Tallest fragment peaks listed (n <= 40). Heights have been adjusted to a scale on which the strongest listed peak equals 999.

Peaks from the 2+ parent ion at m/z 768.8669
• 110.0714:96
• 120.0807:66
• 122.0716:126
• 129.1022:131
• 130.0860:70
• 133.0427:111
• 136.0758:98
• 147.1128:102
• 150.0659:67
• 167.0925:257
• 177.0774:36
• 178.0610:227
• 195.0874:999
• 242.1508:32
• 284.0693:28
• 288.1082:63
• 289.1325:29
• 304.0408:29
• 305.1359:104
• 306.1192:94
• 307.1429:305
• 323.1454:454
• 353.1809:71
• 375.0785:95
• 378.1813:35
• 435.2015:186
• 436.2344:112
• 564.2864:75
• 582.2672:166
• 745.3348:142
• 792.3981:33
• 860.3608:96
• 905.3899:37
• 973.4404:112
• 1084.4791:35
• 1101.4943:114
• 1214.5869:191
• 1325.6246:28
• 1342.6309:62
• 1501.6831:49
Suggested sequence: GHQLQLDYFGAC(+57.02)K
Posterior probability: 99%
Calculated monoisotopic mass: 1535.7191 Da
Precursor error: +0.1 ppm
Backbone bonds with an ion: 11 of 12
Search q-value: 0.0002
Protein match: SPARC-like protein 1 (SPARCL1, Q14515)
Order taken from the database: G1-H2
Matched peaks:
147.1128	y1
307.1429	y2
378.1813	y3
435.2015	y4
582.2672	y5
745.3348	y6
860.3608	y7
973.4404	y8
1101.4943	y9
1214.5869	y10
1342.6309	y11
195.0874	b2
323.1454	b3
436.2344	b4
564.2864	b5
792.3981	b7
129.1022	y1-H2O
130.0860	y1-NH3
289.1325	y2-H2O
1084.4791	y9-NH3
1325.6246	y11-NH3
177.0774	b2-H2O
305.1359	b3-H2O
306.1192	b3-NH3
167.0925	a2
242.1508	int QL
110.0714	imm H
120.0807	imm F
133.0427	imm C(cam)
136.0758	imm Y

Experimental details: This sample is of Homo sapiens origin. The protease here was trypsin. Tandem mass spectra were obtained on Q Exactive. Where isotope peaks gave a fragment's charge, it was converted to its singly charged m/z.